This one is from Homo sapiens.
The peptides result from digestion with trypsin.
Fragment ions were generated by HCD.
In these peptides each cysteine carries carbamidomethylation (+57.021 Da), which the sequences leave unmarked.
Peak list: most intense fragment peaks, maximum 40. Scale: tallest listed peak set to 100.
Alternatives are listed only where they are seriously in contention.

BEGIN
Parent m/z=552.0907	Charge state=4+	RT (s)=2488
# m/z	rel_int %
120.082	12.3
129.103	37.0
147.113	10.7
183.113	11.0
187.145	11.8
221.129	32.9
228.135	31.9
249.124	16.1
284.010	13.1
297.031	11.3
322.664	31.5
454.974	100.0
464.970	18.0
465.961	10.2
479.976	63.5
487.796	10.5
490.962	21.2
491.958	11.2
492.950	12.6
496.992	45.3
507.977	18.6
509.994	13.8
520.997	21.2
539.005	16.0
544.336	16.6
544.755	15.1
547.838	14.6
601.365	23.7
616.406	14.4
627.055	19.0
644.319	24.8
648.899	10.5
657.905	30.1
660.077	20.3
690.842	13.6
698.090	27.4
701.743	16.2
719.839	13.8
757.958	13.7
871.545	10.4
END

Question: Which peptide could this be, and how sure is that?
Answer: LNVHKVTVLTLQDKIVKEK
Conf.: high

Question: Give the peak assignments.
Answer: y1-H2O (129.103), b2 (228.135), y11²⁺ (657.905), y18³⁺ (698.090), y10²⁺ (601.365), y17³⁺ (660.077), y16³⁺ (627.055), b10-H2O²⁺ (544.336), parent-NH3⁴⁺ (547.838), y5 (616.406), y13²⁺ (757.958), y1 (147.113), y11-H2O²⁺ (648.899), y15²⁺ (871.545)

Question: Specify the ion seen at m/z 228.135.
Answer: At m/z 228.135: b2, corresponding to the first 2 residues (LN), charge 1+.

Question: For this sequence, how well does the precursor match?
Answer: The calculated value is m/z 552.0887, and the resulting error is +3.6 ppm.